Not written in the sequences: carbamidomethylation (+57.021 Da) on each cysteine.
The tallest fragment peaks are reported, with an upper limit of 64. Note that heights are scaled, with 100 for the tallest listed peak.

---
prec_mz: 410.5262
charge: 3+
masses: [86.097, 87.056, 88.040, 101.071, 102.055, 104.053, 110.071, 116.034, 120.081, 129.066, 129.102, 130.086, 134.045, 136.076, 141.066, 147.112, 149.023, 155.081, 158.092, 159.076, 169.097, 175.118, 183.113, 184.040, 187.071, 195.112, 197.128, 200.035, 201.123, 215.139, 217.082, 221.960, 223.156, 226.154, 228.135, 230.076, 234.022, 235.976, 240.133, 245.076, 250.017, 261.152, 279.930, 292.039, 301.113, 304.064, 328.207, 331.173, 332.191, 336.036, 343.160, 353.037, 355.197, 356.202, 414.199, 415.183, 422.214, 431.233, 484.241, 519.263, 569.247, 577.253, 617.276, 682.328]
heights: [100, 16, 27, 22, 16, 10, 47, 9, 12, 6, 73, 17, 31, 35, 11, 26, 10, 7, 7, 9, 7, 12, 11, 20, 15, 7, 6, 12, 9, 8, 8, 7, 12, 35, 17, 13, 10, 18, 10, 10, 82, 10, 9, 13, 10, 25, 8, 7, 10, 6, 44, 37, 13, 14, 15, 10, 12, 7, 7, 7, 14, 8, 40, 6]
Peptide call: LNDAQAPKEED
ID confidence: very high, 99%
Explained intensity: 33%; Backbone bonds with an ion: 6 of 10; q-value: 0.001; Protein: Immunoglobulin G-binding protein A (spa, P38507); Protein's organism: Staphylococcus aureus; Termini: one end was not made by the enzyme
What each peak is:
y1	134.05
y5	617.28
b2	228.14
b3	343.16
b4	414.20
b9++	484.24
y1-H2O	116.03
y2-H2O	245.08
internal NDA	301.11
internal PKE	355.20
imm(L/I)	86.10
imm(N)	87.06
imm(D)	88.04
imm(Q)	101.07
imm(E)	102.06

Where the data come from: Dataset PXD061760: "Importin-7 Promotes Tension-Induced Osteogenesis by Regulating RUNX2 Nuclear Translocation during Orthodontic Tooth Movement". The biological material was derived from Rattus norvegicus. The sample was digested using trypsin. The instrument used was Q Exactive. Peaks come from MaxQuant's processed lists, in which most multiply charged fragments are given as 1+.